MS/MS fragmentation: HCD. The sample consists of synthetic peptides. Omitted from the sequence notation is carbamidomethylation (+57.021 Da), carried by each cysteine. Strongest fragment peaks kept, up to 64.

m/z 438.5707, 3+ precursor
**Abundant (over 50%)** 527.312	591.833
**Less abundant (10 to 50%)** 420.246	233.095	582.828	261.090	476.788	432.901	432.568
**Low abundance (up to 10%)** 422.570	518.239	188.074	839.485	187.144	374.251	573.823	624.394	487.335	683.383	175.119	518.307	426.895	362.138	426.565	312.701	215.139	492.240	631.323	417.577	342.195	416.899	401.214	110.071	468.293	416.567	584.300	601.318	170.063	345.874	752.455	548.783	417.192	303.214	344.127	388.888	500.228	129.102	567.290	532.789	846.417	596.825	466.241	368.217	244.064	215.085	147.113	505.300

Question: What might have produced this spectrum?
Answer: METISQHIAKR
Match confidence: 99%

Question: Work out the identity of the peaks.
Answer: y1 (175.119) | y2 (303.214) | y3 (374.251) | y4 (487.335) | y5 (624.394) | y5²⁺ (312.701) | y6 (752.455) | y7 (839.485) | y7²⁺ (420.246) | y8²⁺ (476.788) | y9²⁺ (527.312) | y10²⁺ (591.833) | b2 (261.090) | b3 (362.138) | y6-NH3²⁺ (368.217) | y9-H2O²⁺ (518.307) | y10-H2O²⁺ (582.828) | b3-H2O (344.127) | a2 (233.095) | precursor-H2O³⁺ (432.568) | int(TI-CO) (187.144) | int(TI) (215.139) | int(ISQH) (466.241) | Imm-H (110.071) | precursor-H2O³⁺ iso1 (432.901)

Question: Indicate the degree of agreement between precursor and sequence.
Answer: Error in ppm: -1.4 (calculated m/z 438.5713).